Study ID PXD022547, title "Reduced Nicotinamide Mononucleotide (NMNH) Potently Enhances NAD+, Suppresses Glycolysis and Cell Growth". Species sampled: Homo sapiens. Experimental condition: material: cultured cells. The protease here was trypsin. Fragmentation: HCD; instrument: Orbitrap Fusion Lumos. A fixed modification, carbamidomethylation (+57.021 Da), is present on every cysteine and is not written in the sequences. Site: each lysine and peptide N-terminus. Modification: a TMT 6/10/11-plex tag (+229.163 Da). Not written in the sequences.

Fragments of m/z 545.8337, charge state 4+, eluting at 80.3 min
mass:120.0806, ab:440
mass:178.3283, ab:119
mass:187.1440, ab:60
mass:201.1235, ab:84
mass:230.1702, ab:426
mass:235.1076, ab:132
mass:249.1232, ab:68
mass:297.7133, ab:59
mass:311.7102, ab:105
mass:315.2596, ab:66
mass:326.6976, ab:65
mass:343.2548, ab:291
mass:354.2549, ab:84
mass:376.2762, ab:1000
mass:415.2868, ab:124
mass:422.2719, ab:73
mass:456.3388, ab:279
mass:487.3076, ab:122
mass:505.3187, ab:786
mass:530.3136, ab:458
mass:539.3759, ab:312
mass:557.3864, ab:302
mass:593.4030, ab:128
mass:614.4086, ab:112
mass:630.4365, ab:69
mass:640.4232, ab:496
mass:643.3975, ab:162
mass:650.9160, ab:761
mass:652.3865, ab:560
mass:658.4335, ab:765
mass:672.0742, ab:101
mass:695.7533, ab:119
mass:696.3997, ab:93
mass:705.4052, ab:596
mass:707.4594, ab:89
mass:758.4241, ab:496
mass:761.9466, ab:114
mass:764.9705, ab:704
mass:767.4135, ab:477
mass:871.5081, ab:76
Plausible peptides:
#1 LLTTIGKDLDFEK, probability 0.99
Modified residues: only the fixed ones
Calculated mass: 2179.3073 Da
Precursor error: -0.7 ppm
Share of listed intensity explained: 85%
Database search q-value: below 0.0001
Order taken from the database: G6-K7
Peak assignments: 120.08 (imm F) | 230.17 (tag ion) | 315.26 (a1) | 326.70 (y3²⁺) | 343.25 (b1) | 376.28 (y1) | 415.29 (internal GK) | 456.34 (b2) | 487.31 (y2-H2O) | 505.32 (y2) | 530.31 (internal GKD) | 539.38 (b3-H2O) | 557.39 (b3) | 593.40 (b7²⁺) | 630.44 (a4) | 640.42 (b4-H2O) | 643.40 (internal IGKD) | 650.92 (b8²⁺) | 652.39 (y3) | 658.43 (b4) | 696.40 (y8-H2O²⁺) | 705.41 (y8²⁺) | 707.46 (b9²⁺) | 761.95 (y9²⁺) | 764.97 (b10²⁺) | 767.41 (y4)